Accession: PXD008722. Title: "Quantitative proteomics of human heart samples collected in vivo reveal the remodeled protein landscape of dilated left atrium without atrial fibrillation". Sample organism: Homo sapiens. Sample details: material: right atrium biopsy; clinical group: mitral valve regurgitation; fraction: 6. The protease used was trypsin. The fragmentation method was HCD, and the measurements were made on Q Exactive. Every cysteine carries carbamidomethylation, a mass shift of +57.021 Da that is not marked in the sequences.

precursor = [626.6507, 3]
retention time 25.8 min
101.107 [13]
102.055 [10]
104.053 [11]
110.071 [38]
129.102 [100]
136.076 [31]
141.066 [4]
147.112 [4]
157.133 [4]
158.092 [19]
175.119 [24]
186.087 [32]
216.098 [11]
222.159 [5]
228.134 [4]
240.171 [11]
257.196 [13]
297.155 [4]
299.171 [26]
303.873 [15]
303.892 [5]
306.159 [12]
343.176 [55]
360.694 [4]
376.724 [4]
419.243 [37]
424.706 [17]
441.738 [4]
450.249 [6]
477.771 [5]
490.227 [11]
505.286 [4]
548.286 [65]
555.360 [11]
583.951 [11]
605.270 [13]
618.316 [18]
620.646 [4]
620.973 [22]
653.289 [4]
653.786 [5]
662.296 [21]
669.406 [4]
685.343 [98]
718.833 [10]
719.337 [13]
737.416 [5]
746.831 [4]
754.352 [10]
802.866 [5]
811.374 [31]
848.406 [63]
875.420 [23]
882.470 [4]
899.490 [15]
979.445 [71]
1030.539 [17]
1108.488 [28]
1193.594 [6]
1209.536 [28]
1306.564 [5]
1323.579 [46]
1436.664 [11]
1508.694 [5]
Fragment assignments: 175.12: y1 | 306.16: y2 | 419.24: y3 | 548.29: y4 | 685.34: y5 | 343.18: y5++ | 848.41: y6 | 424.71: y6++ | 979.45: y7 | 490.23: y7++ | 1108.49: y8 | 1209.54: y9 | 605.27: y9++ | 1323.58: y10 | 662.30: y10++ | 1436.66: y11 | 718.83: y11++ | 754.35: y12++ | 811.37: y13++ | 875.42: y14++ | 583.95: y14+++ | 257.20: b2 | 129.10: b2++ | 555.36: b5 | 669.41: b6 | 899.49: b8 | 450.25: b8++ | 1030.54: b9 | 1193.59: b10 | 158.09: y1-NH3 | 1306.56: y10-NH3 | 653.29: y10-H2O++ | 653.79: y10-NH3++ | 802.87: y13-NH3++ | 240.17: b2-NH3 | 376.72: b7-H2O++ | 882.47: b8-NH3 | 441.74: b8-NH3++ | 101.11: a1 | 620.65: precursor-H2O+++ | 620.97: precursor-NH3+++ | 186.09: internal NA | 216.10: internal NT | 228.13: internal IN | 299.17: internal NAI | 102.06: immonium E | 104.05: immonium M | 110.07: immonium H | 136.08: immonium Y | 719.34: y11++ isotope
Peptide matches:
* KKNAINTEMYHEIMR, 99%
Modifications: none
Formula: C80H132N24O24S2
Calculated mass: 1876.9288 Da
Matched intensity: 93%
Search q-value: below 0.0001
From protein: Enoyl-CoA delta isomerase 2 (ECI2, O75521)
Species: Homo sapiens
Observed mass: 1876.930 Da
Residues the ladder does not order: none